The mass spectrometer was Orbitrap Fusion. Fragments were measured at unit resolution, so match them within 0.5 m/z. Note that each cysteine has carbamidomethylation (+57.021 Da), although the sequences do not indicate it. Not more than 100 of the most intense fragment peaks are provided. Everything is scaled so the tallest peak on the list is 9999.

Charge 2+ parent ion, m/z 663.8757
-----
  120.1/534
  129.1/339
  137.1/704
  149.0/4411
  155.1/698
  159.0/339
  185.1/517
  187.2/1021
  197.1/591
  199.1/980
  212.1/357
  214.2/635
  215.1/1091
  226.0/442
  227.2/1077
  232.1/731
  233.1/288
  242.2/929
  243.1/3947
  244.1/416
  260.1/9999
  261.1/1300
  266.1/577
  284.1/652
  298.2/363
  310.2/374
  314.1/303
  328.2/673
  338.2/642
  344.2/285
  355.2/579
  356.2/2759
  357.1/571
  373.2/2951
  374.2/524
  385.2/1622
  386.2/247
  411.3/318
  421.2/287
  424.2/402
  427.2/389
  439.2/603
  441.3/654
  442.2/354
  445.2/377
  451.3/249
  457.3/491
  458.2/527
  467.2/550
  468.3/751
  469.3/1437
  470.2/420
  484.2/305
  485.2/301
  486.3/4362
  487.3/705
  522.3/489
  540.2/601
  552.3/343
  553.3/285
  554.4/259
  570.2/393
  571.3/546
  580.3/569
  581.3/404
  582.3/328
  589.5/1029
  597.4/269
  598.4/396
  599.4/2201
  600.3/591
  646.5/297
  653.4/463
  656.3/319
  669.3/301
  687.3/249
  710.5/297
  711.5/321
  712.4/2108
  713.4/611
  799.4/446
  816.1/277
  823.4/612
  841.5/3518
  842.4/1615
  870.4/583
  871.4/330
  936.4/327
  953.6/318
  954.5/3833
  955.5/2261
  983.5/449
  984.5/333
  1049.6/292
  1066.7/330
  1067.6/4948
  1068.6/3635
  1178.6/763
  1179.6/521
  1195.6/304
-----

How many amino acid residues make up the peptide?
11 amino acid residues.

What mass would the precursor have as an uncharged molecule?
1325.737 Da, where the mass equals 2 times (m/z − 1.00728).

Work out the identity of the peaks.
155.1 = y1+, 284.1 = y2+, 385.2 = y3+, 599.4 = y5+, 712.4 = y6+, 841.5 = y7+, 954.5 = y8+, 1067.6 = y9+, 260.1 = b2+, 373.2 = b3+, 137.1 = y1-H2O+, 266.1 = y2-H2O+, 1049.6 = y9-H2O+, 1178.6 = y10-NH3+, 589.5 = y10-H2O++, 242.2 = b2-H2O+, 243.1 = b2-NH3+, 355.2 = b3-H2O+, 356.2 = b3-NH3+, 597.4 = b5-H2O+, 710.5 = b6-H2O+, 232.1 = a2+, 458.2 = a4+, 469.3 = b4-NH3+ or y4-NH3+, 486.3 = y4+ or b4+, 357.1 = b3-NH3+ isotope, 374.2 = b3+ isotope, 386.2 = y3+ isotope, 600.3 = y5+ isotope, 713.4 = y6+ isotope, 842.4 = y7+ isotope, 955.5 = y8+ isotope, 1068.6 = y9+ isotope, 1179.6 = y10-NH3+ isotope

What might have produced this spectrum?
MQLLEIITTEK[+8.0142], probability 0.99

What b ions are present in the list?
b2 and b3.

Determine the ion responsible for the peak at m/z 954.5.
The peak at m/z 954.5 is assigned to y8+, which represents the last 8 residues (LEIITTEK), charge 1+.